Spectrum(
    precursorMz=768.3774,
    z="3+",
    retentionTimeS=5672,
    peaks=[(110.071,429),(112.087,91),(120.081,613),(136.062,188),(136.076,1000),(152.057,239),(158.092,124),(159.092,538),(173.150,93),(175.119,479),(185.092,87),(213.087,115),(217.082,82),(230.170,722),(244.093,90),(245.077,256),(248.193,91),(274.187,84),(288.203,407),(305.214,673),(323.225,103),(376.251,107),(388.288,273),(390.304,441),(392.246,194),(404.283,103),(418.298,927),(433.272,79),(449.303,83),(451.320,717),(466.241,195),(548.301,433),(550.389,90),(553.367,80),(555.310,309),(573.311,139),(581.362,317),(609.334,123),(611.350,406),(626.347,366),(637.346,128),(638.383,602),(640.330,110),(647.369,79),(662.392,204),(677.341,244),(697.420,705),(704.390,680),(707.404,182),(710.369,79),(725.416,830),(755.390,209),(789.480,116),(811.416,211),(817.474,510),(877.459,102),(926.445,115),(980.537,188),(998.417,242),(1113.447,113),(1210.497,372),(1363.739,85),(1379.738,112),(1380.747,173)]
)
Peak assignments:
* 112.09 = imm. R-NH3
* 136.08 = imm. Y
* 158.09 = y1-NH3+
* 175.12 = y1+
* 305.21 = whole tag
* 433.27 = b2+
* 466.24 = y3+
* 548.30 = b3+
* 647.37 = b4+
* 704.39 = b5+
* 789.48 = a6+
* 817.47 = b6+
* 980.54 = b7+
* 998.42 = y8+
* 1113.45 = y9+
* 1210.50 = y10+
Proposed sequence: (tmtpro)-GADVGLYIPDSSNEDQYR
Estimated confidence: 99%
Molecular formula: C93[13C]7H152N24[15N]2O36
Calculated mass: 2302.1038 Da
Intensity explained: 29%
Cleavages seen: 11 of 17
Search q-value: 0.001
Organism: Homo sapiens
Observed mass: 2302.110 Da
Order taken from the database: G1-A2, S11-D15, Q16-Y17

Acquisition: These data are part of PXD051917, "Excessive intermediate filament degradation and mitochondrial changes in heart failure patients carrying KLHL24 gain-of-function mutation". Species sampled: Homo sapiens. Proteins were cut into peptides with trypsin. Instrument: Orbitrap Exploris 480 (fragmentation by HCD).